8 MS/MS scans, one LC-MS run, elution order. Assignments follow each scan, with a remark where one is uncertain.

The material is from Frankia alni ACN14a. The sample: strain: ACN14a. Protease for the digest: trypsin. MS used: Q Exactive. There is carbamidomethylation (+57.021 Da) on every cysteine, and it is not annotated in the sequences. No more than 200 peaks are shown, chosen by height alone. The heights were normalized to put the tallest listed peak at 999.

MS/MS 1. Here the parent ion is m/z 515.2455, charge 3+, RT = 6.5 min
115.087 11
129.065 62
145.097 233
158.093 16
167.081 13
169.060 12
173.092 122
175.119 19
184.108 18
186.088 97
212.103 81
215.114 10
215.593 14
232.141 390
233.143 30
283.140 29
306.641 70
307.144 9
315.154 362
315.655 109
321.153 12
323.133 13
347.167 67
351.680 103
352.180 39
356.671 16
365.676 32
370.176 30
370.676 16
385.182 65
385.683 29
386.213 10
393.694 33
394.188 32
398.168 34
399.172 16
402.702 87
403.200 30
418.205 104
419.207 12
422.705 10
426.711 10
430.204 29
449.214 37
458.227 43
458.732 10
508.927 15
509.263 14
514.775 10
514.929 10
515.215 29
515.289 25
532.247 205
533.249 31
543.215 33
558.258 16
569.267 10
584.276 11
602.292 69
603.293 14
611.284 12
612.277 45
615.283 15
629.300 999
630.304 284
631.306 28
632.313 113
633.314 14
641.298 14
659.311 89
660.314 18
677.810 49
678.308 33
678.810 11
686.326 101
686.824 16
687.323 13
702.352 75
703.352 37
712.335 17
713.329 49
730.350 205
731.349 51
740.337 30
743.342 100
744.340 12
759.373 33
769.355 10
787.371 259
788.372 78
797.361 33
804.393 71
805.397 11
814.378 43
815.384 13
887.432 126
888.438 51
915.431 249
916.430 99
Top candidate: unknown

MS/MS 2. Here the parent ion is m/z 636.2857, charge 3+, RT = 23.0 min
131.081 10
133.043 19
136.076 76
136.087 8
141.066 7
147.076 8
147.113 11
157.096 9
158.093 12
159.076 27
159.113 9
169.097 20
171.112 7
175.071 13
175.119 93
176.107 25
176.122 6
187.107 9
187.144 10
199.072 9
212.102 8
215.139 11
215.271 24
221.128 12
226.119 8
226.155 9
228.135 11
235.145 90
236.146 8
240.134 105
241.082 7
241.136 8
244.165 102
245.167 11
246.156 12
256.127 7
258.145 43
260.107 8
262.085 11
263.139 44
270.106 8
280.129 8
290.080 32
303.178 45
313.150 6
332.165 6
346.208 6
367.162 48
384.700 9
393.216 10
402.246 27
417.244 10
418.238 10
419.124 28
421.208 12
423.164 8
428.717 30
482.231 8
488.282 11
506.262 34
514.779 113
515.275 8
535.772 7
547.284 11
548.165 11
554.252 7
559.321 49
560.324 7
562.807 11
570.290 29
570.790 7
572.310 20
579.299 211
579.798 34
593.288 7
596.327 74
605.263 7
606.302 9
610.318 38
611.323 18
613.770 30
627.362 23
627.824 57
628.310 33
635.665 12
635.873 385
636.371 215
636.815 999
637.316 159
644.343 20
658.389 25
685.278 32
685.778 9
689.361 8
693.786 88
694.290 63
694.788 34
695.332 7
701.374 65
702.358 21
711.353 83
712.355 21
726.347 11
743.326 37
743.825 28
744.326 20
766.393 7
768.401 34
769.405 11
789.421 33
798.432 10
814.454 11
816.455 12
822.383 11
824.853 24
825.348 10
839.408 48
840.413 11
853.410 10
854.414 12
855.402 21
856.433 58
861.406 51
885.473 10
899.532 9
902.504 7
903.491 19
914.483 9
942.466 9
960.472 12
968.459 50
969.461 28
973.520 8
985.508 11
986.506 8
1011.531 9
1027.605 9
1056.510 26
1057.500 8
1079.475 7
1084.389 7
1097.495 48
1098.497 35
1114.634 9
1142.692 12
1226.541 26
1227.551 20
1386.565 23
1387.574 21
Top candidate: unknown
Some peaks fit a peptide that may have been co-isolated: ASVYVCEEEQDGHVQR [z=3] - b2 159.076, y1 175.119, b3 258.145, y2 303.178, y3 402.246, b4 421.208, y5 596.327, y6 711.353, y7 839.408, y8 968.459, y9 1097.495, y10 1226.541, y11 1386.565

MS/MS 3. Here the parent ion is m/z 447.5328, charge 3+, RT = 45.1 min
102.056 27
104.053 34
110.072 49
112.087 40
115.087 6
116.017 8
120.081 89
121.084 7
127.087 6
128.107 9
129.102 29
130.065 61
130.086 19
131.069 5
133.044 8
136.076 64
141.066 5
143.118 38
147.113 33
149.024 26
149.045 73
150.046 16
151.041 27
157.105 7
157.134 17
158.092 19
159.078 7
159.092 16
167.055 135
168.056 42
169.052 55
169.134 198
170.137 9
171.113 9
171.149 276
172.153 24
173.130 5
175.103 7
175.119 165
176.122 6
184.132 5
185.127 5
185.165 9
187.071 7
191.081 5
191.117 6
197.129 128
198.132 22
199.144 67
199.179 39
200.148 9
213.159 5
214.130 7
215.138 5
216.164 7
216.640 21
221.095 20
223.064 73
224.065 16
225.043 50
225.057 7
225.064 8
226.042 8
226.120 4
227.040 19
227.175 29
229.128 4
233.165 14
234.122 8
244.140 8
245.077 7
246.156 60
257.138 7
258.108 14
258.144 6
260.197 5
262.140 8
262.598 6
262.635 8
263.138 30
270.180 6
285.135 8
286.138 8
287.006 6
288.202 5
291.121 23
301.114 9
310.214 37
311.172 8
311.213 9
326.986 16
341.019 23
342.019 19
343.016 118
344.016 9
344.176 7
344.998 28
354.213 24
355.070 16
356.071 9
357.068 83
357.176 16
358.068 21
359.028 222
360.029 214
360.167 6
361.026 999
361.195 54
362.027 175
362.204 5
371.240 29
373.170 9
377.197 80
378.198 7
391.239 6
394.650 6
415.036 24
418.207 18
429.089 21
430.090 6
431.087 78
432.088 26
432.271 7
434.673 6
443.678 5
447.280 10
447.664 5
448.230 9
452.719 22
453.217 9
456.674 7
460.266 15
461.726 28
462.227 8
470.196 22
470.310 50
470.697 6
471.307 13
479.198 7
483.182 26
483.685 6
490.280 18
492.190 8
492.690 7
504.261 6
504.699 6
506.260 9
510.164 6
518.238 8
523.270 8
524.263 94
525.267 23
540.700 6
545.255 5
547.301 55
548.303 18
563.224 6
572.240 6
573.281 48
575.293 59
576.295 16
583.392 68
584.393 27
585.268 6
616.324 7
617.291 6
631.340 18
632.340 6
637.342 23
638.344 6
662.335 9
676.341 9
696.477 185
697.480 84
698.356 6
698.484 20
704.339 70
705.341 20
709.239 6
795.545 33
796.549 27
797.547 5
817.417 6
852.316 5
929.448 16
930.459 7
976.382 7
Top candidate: unknown

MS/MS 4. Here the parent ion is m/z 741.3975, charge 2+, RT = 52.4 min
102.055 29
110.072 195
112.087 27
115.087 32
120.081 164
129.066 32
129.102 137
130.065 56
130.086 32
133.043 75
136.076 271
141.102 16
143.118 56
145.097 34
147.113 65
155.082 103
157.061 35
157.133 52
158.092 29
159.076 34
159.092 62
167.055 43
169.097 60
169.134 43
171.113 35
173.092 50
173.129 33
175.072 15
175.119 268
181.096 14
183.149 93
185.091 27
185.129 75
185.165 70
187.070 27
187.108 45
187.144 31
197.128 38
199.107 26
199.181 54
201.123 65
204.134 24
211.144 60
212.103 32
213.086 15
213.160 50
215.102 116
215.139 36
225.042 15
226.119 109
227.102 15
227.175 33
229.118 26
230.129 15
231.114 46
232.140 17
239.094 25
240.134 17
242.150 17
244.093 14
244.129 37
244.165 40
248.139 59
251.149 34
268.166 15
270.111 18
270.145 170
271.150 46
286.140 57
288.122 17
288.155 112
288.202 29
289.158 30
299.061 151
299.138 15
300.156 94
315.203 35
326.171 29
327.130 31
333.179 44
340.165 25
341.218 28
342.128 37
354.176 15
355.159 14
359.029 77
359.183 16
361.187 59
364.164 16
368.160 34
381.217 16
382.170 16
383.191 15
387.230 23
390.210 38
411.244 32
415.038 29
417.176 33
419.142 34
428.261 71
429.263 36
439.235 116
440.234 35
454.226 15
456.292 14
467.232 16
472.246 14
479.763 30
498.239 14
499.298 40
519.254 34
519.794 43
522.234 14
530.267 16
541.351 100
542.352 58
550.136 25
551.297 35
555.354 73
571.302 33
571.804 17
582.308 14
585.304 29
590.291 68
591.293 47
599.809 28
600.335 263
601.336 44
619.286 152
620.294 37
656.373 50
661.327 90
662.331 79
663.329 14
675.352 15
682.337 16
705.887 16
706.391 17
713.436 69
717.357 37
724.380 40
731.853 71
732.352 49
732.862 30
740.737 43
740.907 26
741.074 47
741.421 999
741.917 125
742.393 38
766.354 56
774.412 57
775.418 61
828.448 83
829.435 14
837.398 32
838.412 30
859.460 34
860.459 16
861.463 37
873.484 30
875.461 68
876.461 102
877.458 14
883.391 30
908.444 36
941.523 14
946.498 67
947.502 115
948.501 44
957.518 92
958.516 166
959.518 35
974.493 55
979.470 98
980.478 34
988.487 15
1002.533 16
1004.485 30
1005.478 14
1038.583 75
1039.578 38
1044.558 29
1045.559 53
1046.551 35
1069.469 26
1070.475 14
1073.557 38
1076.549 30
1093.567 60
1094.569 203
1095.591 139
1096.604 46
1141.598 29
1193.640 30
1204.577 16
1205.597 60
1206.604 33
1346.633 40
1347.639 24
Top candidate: VDATGPIDIPGIGEK 90%
Modifications: none; Formula: C65H108N16O23; Explained intensity: 11%; Order taken from the database: V1-D2, D8-I9, P10-I12, G13-E14
Fragment annotation:
mz,ion
600.335,y6
1095.591,y11
129.102,y1-H2O
215.102,b2
828.448,y8
1038.583,y10
147.113,y1
286.140,b3
187.108,a2
601.336,y6 iso1
333.179,y3
519.794,y10++
1039.578,y10 iso1
130.086,y1-NH3
102.055,immonium E
941.523,y9
Likely co-fragmented peptide: QFCSPGFDLPVGR [z=2] - y1 175.119, y2 232.140, y4 428.261, y6 656.373, y8 860.459, y9 957.518, y11 1204.577

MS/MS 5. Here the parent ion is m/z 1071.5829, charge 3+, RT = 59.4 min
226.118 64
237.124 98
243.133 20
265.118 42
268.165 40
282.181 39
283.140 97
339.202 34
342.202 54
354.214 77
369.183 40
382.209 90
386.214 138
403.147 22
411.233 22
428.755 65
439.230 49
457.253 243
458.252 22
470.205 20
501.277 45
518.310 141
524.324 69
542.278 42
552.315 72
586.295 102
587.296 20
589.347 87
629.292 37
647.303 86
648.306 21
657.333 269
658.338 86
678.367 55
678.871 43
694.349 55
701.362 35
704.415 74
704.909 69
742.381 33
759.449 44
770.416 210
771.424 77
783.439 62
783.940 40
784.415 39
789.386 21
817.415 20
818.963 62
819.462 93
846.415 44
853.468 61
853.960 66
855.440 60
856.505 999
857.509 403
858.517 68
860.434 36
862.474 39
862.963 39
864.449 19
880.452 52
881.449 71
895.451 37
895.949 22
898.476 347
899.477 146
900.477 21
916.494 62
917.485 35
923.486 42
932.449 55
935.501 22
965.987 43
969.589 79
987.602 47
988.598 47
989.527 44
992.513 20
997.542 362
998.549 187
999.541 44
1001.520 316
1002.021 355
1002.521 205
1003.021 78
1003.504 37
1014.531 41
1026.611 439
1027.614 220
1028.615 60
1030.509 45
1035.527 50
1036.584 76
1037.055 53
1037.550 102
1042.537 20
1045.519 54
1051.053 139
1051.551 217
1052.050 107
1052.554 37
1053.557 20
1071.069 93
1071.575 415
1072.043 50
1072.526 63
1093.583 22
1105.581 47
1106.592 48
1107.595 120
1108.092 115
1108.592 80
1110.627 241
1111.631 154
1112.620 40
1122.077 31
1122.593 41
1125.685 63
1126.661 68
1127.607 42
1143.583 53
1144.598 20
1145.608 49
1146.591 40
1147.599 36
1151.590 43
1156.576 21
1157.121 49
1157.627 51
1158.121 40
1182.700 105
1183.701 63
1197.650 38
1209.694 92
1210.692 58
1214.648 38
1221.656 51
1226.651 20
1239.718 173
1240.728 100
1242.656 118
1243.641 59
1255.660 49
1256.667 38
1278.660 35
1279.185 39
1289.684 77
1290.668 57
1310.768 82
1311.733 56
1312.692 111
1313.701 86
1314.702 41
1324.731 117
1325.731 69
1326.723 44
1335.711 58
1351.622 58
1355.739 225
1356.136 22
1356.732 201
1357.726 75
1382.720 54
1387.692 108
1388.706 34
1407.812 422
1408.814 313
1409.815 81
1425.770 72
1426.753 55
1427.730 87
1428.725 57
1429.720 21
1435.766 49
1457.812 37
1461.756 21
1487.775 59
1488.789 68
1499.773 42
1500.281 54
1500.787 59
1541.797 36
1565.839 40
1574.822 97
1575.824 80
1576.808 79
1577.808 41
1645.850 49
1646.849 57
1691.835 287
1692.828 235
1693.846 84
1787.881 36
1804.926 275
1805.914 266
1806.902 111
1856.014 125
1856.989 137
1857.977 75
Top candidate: unassigned
Some peaks fit a peptide that may have been co-isolated: TYDGPLIRPLYTADDLPAGGVGLPGLAPFVR [z=3] - b2 265.118, y4 518.310, y5 589.347, b6 647.303, y7 759.449, y8 856.505, b8 916.494, y9 969.589, y10 1026.611, y11 1125.685, y12 1182.700, y13 1239.718, b11 1289.684, y15 1407.812, b14 1576.808, b15 1691.835

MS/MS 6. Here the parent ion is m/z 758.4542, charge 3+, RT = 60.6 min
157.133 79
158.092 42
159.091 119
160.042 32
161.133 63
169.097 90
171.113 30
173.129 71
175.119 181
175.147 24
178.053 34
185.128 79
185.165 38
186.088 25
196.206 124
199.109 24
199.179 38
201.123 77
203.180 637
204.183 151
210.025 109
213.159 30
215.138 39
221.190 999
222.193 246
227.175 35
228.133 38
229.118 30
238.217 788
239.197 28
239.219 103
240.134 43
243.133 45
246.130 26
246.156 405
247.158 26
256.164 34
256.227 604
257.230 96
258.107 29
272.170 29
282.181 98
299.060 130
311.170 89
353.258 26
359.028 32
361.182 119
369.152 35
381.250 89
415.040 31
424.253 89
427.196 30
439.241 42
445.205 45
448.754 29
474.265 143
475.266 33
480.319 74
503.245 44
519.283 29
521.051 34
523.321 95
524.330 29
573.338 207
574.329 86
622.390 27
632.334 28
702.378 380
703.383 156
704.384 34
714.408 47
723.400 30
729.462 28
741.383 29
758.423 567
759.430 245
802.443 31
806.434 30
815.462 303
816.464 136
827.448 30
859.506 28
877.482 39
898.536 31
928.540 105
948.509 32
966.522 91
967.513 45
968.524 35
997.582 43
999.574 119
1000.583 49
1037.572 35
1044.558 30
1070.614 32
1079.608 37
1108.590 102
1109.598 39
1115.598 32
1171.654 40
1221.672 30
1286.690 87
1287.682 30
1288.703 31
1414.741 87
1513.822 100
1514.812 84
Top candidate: no confident match

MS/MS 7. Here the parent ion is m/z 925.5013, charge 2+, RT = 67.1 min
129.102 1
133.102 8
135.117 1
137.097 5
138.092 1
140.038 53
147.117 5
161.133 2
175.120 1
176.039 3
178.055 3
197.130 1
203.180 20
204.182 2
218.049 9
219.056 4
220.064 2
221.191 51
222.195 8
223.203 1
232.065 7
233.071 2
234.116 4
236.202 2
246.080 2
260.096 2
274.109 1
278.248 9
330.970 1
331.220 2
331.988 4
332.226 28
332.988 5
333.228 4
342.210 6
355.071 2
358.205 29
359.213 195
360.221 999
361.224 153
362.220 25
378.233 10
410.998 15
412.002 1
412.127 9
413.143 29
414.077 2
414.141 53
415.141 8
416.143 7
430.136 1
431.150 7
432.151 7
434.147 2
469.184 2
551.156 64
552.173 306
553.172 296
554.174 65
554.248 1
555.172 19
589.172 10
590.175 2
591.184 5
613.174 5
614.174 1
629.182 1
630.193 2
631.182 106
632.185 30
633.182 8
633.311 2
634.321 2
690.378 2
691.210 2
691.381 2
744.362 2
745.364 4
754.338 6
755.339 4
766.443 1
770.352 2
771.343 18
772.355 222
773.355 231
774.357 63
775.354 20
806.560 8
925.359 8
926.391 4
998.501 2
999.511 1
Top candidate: none found

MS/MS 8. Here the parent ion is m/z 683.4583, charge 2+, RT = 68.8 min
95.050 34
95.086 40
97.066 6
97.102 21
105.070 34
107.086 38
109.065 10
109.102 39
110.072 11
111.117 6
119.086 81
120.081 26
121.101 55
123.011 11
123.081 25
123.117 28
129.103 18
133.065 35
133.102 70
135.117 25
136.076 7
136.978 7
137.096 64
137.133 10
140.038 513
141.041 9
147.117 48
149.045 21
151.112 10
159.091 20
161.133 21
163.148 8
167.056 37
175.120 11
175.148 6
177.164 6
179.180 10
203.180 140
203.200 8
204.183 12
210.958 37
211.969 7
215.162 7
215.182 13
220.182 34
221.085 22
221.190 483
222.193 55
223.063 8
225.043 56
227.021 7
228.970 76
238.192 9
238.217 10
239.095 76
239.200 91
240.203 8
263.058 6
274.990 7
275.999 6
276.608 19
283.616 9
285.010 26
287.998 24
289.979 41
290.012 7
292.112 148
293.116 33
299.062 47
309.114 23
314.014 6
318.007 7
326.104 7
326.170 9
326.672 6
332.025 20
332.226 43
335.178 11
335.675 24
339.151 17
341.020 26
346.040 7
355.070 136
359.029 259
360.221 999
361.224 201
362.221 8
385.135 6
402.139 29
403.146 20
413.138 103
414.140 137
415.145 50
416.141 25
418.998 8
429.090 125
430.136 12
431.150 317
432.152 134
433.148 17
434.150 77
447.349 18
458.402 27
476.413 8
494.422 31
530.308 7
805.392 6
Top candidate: no reliable match